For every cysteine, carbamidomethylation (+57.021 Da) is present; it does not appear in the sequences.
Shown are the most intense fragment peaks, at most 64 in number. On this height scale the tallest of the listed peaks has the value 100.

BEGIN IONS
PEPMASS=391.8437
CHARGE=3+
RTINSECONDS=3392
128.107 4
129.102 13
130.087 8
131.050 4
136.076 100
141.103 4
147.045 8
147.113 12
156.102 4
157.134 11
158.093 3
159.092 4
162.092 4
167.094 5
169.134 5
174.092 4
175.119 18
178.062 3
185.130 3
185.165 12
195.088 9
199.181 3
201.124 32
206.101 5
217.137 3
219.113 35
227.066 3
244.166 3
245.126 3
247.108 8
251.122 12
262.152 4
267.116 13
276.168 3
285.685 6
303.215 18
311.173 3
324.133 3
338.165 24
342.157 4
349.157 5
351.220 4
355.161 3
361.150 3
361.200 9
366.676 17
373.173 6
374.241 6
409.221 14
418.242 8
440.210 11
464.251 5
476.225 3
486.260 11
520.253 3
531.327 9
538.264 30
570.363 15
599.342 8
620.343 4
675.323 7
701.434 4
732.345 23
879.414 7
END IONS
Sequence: YMFGHEFSR
Assignment confidence: 0.99
Other contenders: none in contention
Modifications: none
Explained intensity: 47%
Bonds covered: 7 of 8
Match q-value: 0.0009
Peaks accounted for: y1 175.119, y2 262.152, y3 409.221, y4 538.264, y5 675.323, y5^2 338.165, y6 732.345, y6^2 366.676, y7 879.414, y7^2 440.210, y1-NH3 158.093, y2-NH3 245.126, y4-H2O 520.253, a2 267.116, GH-CO internal 167.094, GH internal 195.088, GHE internal 324.133, FGH internal 342.157, imm(Y) 136.076

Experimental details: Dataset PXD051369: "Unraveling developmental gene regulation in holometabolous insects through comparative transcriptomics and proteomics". Organism of origin: Bombyx mori. Sample conditions: material: whole animal; time: pupa, day 3 post-pupation; stage: pupa. Cleavage enzyme: trypsin. Instrument: Orbitrap Exploris 480, HCD.